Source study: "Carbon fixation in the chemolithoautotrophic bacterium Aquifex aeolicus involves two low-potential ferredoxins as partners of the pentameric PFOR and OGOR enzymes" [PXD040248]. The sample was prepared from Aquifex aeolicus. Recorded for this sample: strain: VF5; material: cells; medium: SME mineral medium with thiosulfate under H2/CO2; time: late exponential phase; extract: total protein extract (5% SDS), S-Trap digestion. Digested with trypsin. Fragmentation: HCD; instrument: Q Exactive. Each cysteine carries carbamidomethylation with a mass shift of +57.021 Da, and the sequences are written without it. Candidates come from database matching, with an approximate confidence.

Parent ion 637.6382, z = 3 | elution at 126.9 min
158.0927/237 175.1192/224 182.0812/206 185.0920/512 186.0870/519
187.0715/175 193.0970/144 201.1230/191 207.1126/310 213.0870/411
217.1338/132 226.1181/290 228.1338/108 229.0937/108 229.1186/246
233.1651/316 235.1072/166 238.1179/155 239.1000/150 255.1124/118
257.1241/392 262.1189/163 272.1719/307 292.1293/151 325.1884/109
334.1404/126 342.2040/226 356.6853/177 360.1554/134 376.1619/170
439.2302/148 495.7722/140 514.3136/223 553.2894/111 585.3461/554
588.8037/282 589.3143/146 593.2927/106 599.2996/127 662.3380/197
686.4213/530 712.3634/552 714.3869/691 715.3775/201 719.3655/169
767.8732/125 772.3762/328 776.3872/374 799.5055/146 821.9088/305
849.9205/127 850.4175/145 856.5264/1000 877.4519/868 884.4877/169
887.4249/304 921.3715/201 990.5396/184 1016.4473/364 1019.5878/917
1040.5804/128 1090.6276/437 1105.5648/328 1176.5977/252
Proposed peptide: DPFNNFADIYEANKPR 99%
Chemical formula: C86H123N23O27
Monoisotopic mass: 1909.8959 Da
Error: -1.6 ppm
Share of listed intensity explained: 52%
Cleavages seen: 14 of 15
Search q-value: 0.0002
Termini: one end was not made by the enzyme
Stretches of unproven order: N13-K14
What each peak is:
  158.0927 y1-NH3+
  175.1192 y1+
  185.0920 a2+
  186.0870 internal-AN
  187.0715 internal-AD
  201.1230 internal-DI-CO
  213.0870 b2+
  229.0937 internal-NN
  229.1186 internal-DI
  262.1189 internal-FN
  272.1719 y2+
  334.1404 internal-FAD
  360.1554 b3+
  376.1619 internal-FNN
  439.2302 y7++
  495.7722 y8++
  514.3136 y4+
  553.2894 y9++
  585.3461 y5+
  588.8037 y10++
  599.2996 y15+++
  662.3380 y11++
  714.3869 y6+
  719.3655 y12++
  767.8732 y13-NH3++
  776.3872 y13++
  849.9205 y14++
  850.4175 y14++ isotope
  877.4519 y7+
  921.3715 b8+
  990.5396 y8+
  1016.4473 b9-H2O+
  1105.5648 y9+
  1176.5977 y10+